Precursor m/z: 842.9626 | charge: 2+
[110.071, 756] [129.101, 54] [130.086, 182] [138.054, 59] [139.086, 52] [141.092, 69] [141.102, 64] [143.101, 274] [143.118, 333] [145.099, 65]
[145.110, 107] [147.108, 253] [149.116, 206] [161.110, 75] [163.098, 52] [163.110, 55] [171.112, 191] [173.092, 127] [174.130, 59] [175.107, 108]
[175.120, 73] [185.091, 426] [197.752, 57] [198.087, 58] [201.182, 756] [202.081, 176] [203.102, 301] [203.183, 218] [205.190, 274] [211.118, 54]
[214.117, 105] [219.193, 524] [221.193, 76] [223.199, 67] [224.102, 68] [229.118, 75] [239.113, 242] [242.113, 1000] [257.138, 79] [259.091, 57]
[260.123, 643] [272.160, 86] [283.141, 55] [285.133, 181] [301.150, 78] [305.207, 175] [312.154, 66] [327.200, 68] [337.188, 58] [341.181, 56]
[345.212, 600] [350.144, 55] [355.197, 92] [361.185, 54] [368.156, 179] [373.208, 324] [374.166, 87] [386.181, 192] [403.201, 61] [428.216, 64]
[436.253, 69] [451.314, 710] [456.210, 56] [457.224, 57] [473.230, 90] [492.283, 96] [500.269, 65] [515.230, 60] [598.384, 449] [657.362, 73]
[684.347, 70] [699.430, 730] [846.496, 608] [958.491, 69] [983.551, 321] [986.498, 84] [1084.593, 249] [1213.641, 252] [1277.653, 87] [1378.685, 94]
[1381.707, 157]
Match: TTGIVETHFTFK[+304.2054]
Chance of being right: 99%
Calculated monoisotopic mass: 1683.9139 Da
Precursor error: -1.9 ppm
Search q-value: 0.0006
Order taken from the database: none
Identified fragments: 242.113 [b3-18], 110.071 [Imm-H], 699.430 [y3], 451.314 [y1], 260.123 [b3], 846.496 [y4], 345.212 [a4], 598.384 [y2], 185.091 [b2-18], 143.118 [GI-28 internal], 373.208 [b4], 983.551 [y5], 203.102 [b2], 1213.641 [y7], 1084.593 [y6], 239.113 [TH internal], 386.181 [THF internal], 171.112 [GI internal], 285.133 [HF internal], 368.156 [ETH internal], 175.107 [a2], 355.197 [b4-18], 272.160 [TGI internal], 986.498 [b9], 257.138 [HF-28 internal], 229.118 [VE internal], 684.347 [b7-18], 958.491 [a9], 350.144 [ETH-18 internal], 211.118 [TH-28 internal]

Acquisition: Proteins were subjected to digestion with trypsin. MS instrument: Q Exactive.